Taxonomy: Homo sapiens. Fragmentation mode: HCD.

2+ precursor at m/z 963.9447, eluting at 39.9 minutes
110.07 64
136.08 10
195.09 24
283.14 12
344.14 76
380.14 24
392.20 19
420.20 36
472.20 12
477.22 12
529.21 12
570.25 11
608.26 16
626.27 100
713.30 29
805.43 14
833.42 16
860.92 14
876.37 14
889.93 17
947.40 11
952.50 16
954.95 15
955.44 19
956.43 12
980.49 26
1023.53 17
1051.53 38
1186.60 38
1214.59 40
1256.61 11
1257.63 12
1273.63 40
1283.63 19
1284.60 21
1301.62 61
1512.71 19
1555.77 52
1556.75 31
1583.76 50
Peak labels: y3+ at 344.14 | y5+ at 472.20 | y6+ at 529.21 | y7+ at 626.27 | y8+ at 713.30 | y9+ at 876.37 | y10+ at 947.40 | b8+ at 833.42 | b9+ at 980.49 | b10+ at 1051.53 | b11+ at 1214.59 | b12+ at 1301.62 | b15+ at 1512.71 | b16+ at 1583.76 | b17++ at 860.92 | b12-H2O+ at 1283.63 | b12-NH3+ at 1284.60 | a8+ at 805.43 | a9+ at 952.50 | a10+ at 1023.53 | a11+ at 1186.60 | a12+ at 1273.63 | precursor-H2O++ at 954.95 | precursor-NH3++ at 955.44 | int(HG) at 195.09 | int(PGGA) at 283.14 | int(PGGAH) at 420.20 | int(PGGAHG) at 477.22 | imm. H at 110.07 | imm. Y at 136.08
Possible sequences:
#1 RQSFGGSLFAYSPGGAHGM [99%]
Precursor mass error: -4.9 ppm
Share of listed intensity explained: 81%
Backbone bonds with an ion: 10 of 18
Protein: AT-rich interactive domain-containing protein 3A (ARID3A, Q99856)
Residues: 351-369
Organism: Homo sapiens
Measured neutral mass: 1925.875 Da
Stretches of unproven order: R1-L8, G18-M19